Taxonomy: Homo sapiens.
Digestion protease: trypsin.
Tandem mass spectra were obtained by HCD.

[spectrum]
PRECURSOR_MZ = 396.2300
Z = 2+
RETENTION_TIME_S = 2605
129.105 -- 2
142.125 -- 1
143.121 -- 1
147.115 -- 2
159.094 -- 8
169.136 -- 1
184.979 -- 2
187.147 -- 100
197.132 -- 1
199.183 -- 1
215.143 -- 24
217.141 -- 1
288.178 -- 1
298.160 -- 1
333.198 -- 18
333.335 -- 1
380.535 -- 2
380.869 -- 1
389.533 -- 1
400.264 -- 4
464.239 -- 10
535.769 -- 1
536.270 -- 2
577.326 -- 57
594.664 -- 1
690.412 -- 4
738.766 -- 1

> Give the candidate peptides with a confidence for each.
{"TIIMWK": "99%"}

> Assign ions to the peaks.
y1 147.115 | y2 333.198 | y3 464.239 | y4 577.326 | y5 690.412 | b2 215.143 | y1-18 129.105 | b2-18 197.132 | a2 187.147 | imm. W 159.094